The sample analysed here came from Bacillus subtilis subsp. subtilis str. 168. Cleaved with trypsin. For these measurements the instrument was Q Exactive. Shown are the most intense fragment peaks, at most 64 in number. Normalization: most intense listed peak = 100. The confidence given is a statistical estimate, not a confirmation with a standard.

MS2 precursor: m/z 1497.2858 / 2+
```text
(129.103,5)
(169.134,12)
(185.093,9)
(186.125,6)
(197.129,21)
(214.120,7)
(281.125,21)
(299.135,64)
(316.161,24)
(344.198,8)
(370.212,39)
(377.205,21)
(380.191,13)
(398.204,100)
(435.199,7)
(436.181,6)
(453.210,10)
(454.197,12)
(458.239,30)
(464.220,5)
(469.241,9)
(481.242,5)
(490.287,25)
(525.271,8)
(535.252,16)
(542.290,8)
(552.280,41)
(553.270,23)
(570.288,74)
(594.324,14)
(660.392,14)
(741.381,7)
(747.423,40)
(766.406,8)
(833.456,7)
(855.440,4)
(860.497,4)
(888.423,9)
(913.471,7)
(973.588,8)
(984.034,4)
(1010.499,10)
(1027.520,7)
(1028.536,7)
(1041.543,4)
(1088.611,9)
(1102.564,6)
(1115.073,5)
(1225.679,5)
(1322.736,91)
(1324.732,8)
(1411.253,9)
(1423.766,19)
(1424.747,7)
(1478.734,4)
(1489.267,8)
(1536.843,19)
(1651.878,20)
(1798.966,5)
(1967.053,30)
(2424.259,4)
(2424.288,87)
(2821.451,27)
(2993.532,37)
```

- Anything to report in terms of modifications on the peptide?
  No modification to report.

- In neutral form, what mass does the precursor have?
  It comes to 2992.557 Da, via (m/z − 1.00728) × 2.

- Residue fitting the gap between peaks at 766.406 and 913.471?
  The distance between the peaks is 147.065, which fits the residue mass of phenylalanine (F), 147.068.

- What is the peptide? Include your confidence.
  TAPSNVPVFNPAFDITPHDLISGIITEK - 0.99

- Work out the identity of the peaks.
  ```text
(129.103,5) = y1-H2O
(169.134,12) = int VP-CO
(185.093,9) = int PS
(186.125,6) = int NV-CO
(197.129,21) = int VP
(214.120,7) = int NV
(281.125,21) = int PSN-H2O
(299.135,64) = int PSN
(316.161,24) = ?
(344.198,8) = int PVF
(370.212,39) = ?
(377.205,21) = y3
(380.191,13) = ?
(398.204,100) = int PSNV
(435.199,7) = ?
(436.181,6) = ?
(453.210,10) = b5-H2O
(454.197,12) = b5-NH3
(458.239,30) = int PVFN
(464.220,5) = ?
(469.241,9) = ?
(481.242,5) = ?
(490.287,25) = y4
(525.271,8) = ?
(535.252,16) = ?
(542.290,8) = a6
(552.280,41) = b6-H2O
(553.270,23) = b6-NH3
(570.288,74) = b6
(594.324,14) = int PSNVPV
(660.392,14) = y6
(741.381,7) = ?
(747.423,40) = y7
(766.406,8) = b8
(833.456,7) = ?
(855.440,4) = ?
(860.497,4) = y8
(888.423,9) = ?
(913.471,7) = b9
(973.588,8) = y9
(984.034,4) = y18^2
(1010.499,10) = b10-NH3
(1027.520,7) = b10
(1028.536,7) = ?
(1041.543,4) = ?
(1088.611,9) = y10
(1102.564,6) = ?
(1115.073,5) = b21-H2O^2
(1225.679,5) = y11
(1322.736,91) = y12
(1324.732,8) = ?
(1411.253,9) = y26^2
(1423.766,19) = y13
(1424.747,7) = ?
(1478.734,4) = ?
(1489.267,8) = ?
(1536.843,19) = y14
(1651.878,20) = y15
(1798.966,5) = y16
(1967.053,30) = y18
(2424.259,4) = ?
(2424.288,87) = y22
(2821.451,27) = y26
(2993.532,37) = ?
```

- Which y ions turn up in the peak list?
  y3, y4, y6, y7, y8, y9, y10, y11, y12, y13, y14, y15, y16, y18, y22 and y26.

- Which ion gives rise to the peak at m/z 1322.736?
  The peak at m/z 1322.736 is y12: the last 12 residues (PHDLISGIITEK), charge 1+.